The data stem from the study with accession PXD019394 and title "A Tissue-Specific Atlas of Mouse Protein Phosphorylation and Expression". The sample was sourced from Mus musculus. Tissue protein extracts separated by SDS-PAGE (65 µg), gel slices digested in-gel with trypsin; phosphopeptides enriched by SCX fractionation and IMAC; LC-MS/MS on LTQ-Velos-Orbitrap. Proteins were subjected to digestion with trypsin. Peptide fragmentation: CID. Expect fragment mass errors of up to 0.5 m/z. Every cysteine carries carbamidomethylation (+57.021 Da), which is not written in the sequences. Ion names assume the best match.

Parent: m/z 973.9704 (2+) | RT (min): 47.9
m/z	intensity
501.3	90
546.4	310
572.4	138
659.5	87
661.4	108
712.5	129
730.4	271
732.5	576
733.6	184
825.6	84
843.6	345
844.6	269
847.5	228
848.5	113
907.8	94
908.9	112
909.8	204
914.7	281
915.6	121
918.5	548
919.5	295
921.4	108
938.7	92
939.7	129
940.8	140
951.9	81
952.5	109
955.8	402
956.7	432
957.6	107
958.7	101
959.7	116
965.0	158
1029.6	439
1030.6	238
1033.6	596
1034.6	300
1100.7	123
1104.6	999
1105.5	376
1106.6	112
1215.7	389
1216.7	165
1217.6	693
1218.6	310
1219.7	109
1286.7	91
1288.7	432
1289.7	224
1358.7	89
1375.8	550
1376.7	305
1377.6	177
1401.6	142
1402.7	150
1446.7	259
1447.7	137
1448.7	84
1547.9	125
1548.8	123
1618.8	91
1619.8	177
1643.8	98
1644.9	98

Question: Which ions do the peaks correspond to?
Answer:
y4 546.4
y5 661.4
y6 732.5
y7 847.5
y8 918.5
y9 1033.6
y10 1104.6
y11 1217.6
y12 1288.7
y13 1375.8
y14 1446.7
y15 1547.9
y16 1618.8
b5 501.3
b6 572.4
b7 659.5
b8 730.4
b9 843.6
b10 914.7
b11 1029.6
b12 1100.7
b13 1215.7
b14 1286.7
b15 1401.6
b17 1643.8
y13-NH3 1358.7
b8-H2O 712.5
b9-H2O 825.6
precursor-H2O++ 965.0
y6 13C 733.6
y7 13C 848.5
b10 13C 915.6
y8 13C 919.5
b11 13C 1030.6
y9 13C 1034.6
y10 13C 1105.5
b13 13C 1216.7
y11 13C 1218.6
y12 13C 1289.7
y13 13C 1376.7
b15 13C 1402.7
y14 13C 1447.7
y15 13C 1548.8
b17 13C 1644.9

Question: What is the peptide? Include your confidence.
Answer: KAEATASALADADADLEER (99%)

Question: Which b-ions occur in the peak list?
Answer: b5, b6, b7, b8, b9, b10, b11, b12, b13, b14, b15 and b17.

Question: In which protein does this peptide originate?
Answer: Charged multivesicular body protein 2a (Chmp2a, Q9DB34), residues 197 to 215.

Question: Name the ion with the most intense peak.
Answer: m/z 1104.6 is labelled y10, which refers to the last 10 residues (ADADADLEER), charge 1+.

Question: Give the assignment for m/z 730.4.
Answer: The annotation at m/z 730.4 is b8, which stands for the first 8 residues (KAEATASA), charge 1+.